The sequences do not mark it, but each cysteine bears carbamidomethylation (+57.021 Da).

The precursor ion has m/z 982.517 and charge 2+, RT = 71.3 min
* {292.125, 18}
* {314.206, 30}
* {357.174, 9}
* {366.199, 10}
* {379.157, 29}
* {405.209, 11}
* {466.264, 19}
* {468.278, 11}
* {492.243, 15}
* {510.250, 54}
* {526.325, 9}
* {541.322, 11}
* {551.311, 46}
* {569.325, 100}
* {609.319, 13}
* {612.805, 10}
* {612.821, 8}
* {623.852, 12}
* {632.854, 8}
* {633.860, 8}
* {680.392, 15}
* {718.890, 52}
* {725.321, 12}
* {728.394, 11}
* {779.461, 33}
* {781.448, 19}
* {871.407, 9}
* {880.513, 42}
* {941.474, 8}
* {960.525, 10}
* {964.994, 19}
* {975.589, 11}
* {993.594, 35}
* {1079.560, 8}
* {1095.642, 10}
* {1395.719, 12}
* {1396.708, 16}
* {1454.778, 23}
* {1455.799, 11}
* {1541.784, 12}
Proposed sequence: LVTPTPGLTLTCTVSGFSL, probability 0.85
Mods: only the fixed ones; Molecular formula: C88H146N20O28S; Monoisotopic mass: 1963.0336 Da; Matched intensity: 43%; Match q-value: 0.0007; Cleavage: one end was not made by the enzyme; Stretches of unproven order: L1-T3, P4-L8, T11-T13, S15-G16, F17-L19
Peak identities:
mz,ion
292.13,SGF internal
314.21,b3
366.20,y3
379.16,SGFS internal
405.21,y4-H2O
466.26,PTPGL internal
492.24,y5-H2O
510.25,y5
609.32,y6
779.46,b8
880.51,b9
975.59,b10-H2O
993.59,b10
1454.78,b14

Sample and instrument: The specimen is from Homo sapiens. The digesting enzyme was trypsin.